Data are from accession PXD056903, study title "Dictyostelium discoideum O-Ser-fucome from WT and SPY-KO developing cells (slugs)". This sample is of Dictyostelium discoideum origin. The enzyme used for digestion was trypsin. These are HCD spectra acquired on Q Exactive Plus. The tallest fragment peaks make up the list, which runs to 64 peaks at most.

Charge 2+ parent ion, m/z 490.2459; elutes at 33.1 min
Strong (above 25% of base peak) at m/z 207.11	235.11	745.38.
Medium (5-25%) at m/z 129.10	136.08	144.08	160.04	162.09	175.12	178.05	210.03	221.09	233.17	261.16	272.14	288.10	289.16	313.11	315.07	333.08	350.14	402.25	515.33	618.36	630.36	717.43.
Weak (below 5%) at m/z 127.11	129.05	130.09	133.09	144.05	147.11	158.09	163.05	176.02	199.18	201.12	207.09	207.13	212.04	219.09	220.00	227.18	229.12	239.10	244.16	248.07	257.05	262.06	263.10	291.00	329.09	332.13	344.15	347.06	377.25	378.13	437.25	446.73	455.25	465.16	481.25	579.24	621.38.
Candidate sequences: {"SFDDLINR": "99%"}
Theoretical neutral mass: 978.4771 Da; Bond coverage: 7 of 7; Residues whose order the peaks leave open: none
Peak labels: 158.09 = y1-NH3, 175.12 = y1, 199.18 = int LI-CO, 201.12 = int DL-CO, 207.11 = a2, 227.18 = int LI, 229.12 = int DL, 235.11 = b2, 263.10 = int FD, 272.14 = y2-NH3, 289.16 = y2, 332.13 = b3-H2O, 344.15 = int DDL, 350.14 = b3, 378.13 = int FDD, 402.25 = y3, 446.73 = y7++, 465.16 = b4, 515.33 = y4, 630.36 = y5, 745.38 = y6